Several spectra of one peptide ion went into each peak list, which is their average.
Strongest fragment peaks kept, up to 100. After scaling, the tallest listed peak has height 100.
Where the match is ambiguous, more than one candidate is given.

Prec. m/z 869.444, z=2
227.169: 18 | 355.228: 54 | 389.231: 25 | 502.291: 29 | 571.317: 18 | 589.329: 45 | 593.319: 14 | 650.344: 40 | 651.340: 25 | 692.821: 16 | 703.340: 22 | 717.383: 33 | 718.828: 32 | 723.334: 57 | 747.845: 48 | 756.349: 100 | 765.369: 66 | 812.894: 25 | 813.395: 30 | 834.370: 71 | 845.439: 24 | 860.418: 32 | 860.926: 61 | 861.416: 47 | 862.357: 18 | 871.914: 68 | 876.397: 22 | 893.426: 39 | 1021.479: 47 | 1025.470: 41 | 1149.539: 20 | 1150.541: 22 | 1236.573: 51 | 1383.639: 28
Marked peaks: b2 227.17, b3 355.23, y3 389.23, b4 502.29, b5-H2O 571.32, b5 589.33, y5 593.32, y6 650.34, y6 13C 651.34, b6 717.38, y13-NH3^2 747.85, y13^2 756.35, y7 765.37, y14^2 812.89, y14^2 13C 813.40, b7 845.44, prec-H2O^2 860.42, prec-NH3^2 860.93, prec-NH3^2 13C 861.42, y8-NH3 876.40, y8 893.43, y9 1021.48, y10 1149.54, y10 13C 1150.54, y11 1236.57, y12 1383.64
First choice: LLQFSQQQDGGFELK
How sure: 0.99
Next best: none found
Modifications: none
Formula: C78H120N20O25
Monoisotopic mass: 1736.8733 Da
Explained intensity: 75%
Order not shown by the fragments: G11-F12, E13-K15

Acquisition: Sample species: Zea mays. Fragmentation: CID.